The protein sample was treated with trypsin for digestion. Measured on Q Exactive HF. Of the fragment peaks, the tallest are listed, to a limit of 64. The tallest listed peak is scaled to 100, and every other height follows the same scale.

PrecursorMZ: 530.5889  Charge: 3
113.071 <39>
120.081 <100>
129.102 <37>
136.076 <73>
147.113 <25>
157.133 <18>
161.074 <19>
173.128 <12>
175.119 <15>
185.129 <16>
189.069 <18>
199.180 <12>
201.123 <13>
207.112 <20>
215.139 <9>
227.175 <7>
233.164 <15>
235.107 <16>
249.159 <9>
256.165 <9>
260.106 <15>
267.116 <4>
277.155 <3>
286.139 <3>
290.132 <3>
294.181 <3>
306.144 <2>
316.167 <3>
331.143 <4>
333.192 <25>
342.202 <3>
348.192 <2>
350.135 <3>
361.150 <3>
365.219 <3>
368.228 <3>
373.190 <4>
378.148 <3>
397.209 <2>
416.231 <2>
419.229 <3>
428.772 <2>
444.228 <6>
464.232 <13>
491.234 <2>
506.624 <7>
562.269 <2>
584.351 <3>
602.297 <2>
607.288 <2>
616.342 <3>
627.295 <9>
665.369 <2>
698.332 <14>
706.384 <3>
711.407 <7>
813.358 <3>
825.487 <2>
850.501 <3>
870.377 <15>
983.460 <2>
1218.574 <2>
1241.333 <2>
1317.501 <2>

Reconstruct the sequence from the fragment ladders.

The uncharged mass of the precursor at m/z 530.5889 (3+) is 1588.745 Da.

y series, C-terminal residue first, counted from water plus a proton (19.018):
y1 147.113: +128.095 = K
y2 333.192: +186.079 = W
y3 464.232: +131.040 = M
y4 627.295: +163.063 = Y
y5 698.332: +71.037 = A
y6 813.358: +115.026 = D
y7 870.377: +57.019 = G
y8 983.460: +113.083 = L/I
Remaining mass between the last y ion and MH+: 606.29 = a stretch of undetermined residues

We read the b series from the N-terminus, starting from a proton (1.007):
b2 189.069: +188.062 = a gap, perhaps G + M, or S + T
b3 260.106: +71.037 = A
b4 373.190: +113.084 = L/I
b5 444.228: +71.038 = A
b6 607.288: +163.060 = Y

Sequence with mass gaps: [188.062]ALAYLGDAYMWK. I and L are not distinguished.

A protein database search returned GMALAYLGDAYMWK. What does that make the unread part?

GM weighs 188.062, for the gap of 188.062.
Its calculated mass is 1588.742 Da, and the precursor gives 1588.745.

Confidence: very high
Peaks accounted for: y1 147.11 | y2 333.19 | y3 464.23 | y4 627.30 | y5 698.33 | y6 813.36 | y7 870.38 | y8 983.46 | b2 189.07 | b3 260.11 | b4 373.19 | b5 444.23 | b6 607.29 | y1-H2O 129.10 | y2-NH3 316.17 | a2 161.07 | a5 416.23 | internal ALA 256.17 | internal LGD 286.14 | internal LAY 348.19 | internal DAY 350.14 | internal ALAY 419.23 | immonium Y 136.08